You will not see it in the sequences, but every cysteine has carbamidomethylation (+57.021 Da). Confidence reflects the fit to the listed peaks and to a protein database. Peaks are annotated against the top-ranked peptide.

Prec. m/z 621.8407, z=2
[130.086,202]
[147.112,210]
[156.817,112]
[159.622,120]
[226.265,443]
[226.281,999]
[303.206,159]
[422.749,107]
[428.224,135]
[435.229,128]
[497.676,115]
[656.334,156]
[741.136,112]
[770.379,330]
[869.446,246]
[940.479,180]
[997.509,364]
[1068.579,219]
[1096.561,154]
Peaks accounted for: b10 at 997.509, b7 at 770.379, b8 at 869.446, a11 at 1068.579, y1 at 147.112, y1-NH3 at 130.086, b9 at 940.479, y3 at 303.206, b6 at 656.334, b11 at 1096.561, b4 at 428.224, b8^2 at 435.229
Matches:
1. VRGDLDNVAGVK (near certain, 99%)
Modifications: none
Calculated monoisotopic mass: 1241.6728 Da
Precursor error: -4.8 ppm
Explained intensity: 55%
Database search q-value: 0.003
Source protein: Uncharacterized protein (CHLRE_09g405050v5, A0A2K3DCJ3)
Location: 95-106
Organism: Chlamydomonas reinhardtii
Measured neutral mass: 1241.667 Da

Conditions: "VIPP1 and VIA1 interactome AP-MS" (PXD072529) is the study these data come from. Organisms in this study: Synechocystis sp. PCC 6803 and Chlamydomonas reinhardtii. The study identifies interaction partners of the chloroplast protein VIA1 and the thylakoid remodelling factor VIPP1, using FLAG and anti-VIPP1 co-immunoprecipitation with mass spectrometry in Chlamydomonas reinhardtii under standard and high light, in wild type and via1 backgrounds, with bead-only or untagged controls. A FLAG IP of a tagged VIA1 ortholog in Synechocystis sp. PCC 6803 tests conservation. Conditions of this sample: extract: co-immunoprecipitation eluate, in-gel trypsin digest. Protein cleavage by trypsin. The experiment used HCD for fragmentation.